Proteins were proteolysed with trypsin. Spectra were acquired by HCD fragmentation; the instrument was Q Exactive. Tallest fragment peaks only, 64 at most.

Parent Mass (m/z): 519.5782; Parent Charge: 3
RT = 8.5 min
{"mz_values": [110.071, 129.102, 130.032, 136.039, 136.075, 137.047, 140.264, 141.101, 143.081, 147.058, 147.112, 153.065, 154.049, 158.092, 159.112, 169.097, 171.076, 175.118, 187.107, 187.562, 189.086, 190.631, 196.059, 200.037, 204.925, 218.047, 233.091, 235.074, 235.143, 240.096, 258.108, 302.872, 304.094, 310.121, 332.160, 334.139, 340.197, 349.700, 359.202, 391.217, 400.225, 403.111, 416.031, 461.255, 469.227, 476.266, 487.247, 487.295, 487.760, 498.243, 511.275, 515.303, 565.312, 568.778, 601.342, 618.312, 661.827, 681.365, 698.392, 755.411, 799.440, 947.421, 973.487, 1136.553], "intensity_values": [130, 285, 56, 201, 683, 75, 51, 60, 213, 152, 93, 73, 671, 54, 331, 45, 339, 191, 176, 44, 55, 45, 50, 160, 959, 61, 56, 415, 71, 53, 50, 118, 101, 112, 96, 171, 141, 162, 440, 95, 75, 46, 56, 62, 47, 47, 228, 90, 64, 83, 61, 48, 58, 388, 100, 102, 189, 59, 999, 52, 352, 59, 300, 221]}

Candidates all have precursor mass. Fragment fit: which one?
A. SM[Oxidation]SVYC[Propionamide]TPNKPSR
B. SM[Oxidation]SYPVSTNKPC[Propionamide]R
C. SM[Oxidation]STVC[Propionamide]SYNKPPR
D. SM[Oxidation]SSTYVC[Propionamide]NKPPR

Option A. Matching the b and y ions to the spectrum gives 15 for A, 4 for B, 4 for C and 4 for D.

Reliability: fairly high, 90%
What each peak is:
ion	m/z
y6	698.392
imm Y	136.075
y3	359.202
b2	235.074
y9^2	568.778
y7	799.440
b2-CH4SO	171.076
internal SV-CO	159.112
y8	973.487
y8^2	487.247
y9	1136.553
y1	175.118
y11^2	661.827
internal SV	187.107
internal M[Oxidation]SV	334.139
y6^2	349.700
internal PNK	340.197
y10^2	618.312
b3-H2O	304.094
y5	601.342
y7-H2O^2	391.217
y4	487.295
precursor-CH4SO^3	498.243
y7^2	400.225
y6-NH3	681.365
y1-NH3	158.092
b3-CH4SO	258.108
internal SV-H2O	169.097